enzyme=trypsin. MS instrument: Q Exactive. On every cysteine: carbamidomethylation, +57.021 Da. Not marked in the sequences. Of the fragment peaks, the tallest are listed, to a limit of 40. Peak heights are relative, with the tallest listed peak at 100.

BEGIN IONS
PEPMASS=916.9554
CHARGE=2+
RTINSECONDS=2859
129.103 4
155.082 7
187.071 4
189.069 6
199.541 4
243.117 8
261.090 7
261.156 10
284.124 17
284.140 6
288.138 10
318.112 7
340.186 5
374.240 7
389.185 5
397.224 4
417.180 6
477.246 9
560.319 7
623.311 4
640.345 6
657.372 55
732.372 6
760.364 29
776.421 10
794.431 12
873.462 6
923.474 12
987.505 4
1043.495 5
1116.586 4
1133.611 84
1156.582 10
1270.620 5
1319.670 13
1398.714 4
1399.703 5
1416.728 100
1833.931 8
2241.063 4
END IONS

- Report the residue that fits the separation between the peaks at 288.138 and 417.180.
  The peaks are 129.042 apart, matching glutamate (E) with residue mass 129.043.

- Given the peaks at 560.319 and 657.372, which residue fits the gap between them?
  Observed difference: 97.053. Matching residue: proline (P). Residue mass: 97.053.

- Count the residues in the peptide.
  A total of 16 residues.

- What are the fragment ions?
  y2	261.156
y3	374.240
y4	560.319
y5	657.372
y6	794.431
y7	923.474
y9	1133.611
y11	1319.670
y12	1416.728
b3	288.138
b4	417.180
y5-NH3	640.345
y9-NH3	1116.586
y10-NH3++	623.311
y12-H2O	1398.714
y12-NH3	1399.703
a2	129.103
a4	389.185
internal PG	155.082
internal GE	187.071
internal GM	189.069
internal ME	261.090
internal EPG	284.124
internal PW	284.140
internal GME	318.112
internal EPI	340.186
internal PWL	397.224
internal PIEH	477.246

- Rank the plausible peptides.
  VGMEPGEPIEHPWLNK (confidence 99%)